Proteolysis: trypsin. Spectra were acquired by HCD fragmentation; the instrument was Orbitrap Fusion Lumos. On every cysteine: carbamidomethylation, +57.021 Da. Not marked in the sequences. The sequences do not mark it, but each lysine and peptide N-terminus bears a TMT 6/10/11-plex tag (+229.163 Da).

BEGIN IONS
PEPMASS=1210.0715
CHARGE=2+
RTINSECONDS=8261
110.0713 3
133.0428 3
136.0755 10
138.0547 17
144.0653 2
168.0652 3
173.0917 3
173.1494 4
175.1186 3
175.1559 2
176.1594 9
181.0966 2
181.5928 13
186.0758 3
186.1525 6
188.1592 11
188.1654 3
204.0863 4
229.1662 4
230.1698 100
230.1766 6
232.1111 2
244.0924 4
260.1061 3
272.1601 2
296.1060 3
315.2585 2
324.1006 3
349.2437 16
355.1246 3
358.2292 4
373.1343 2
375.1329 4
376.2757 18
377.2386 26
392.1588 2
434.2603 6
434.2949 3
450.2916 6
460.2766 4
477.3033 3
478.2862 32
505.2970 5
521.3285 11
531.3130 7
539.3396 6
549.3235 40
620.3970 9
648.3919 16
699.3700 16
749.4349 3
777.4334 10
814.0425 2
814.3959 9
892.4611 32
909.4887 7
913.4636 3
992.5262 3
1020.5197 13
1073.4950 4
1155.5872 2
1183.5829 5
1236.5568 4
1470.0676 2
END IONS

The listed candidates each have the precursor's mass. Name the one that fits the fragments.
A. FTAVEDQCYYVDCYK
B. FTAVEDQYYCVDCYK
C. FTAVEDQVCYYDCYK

Answer: B, FTAVEDQYYCVDCYK.

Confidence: 99%
Fragment ions: immonium C(cam) = 133.04, immonium Y = 136.08, int TA = 173.09, cleaved tag = 230.17, int CV-CO = 232.11, int DQ = 244.09, int CV = 260.11, int TAV = 272.16, int YC-CO = 296.11, int YC = 324.10, a1 = 349.24, int EDQ-H2O = 355.12, int EDQ = 373.13, int CVD = 375.13, y1 = 376.28, b1 = 377.24, a2 = 450.29, b2-H2O = 460.28, b2 = 478.29, a3 = 521.33, b3-H2O = 531.31, y2 = 539.34, b3 = 549.32, a4 = 620.40, b4 = 648.39, y3 = 699.37, a5 = 749.43, b5 = 777.43, y4 = 814.40, b6 = 892.46, y5 = 913.46, a7 = 992.53, b7 = 1020.52, y6 = 1073.50, a8 = 1155.59, b8 = 1183.58, y7 = 1236.56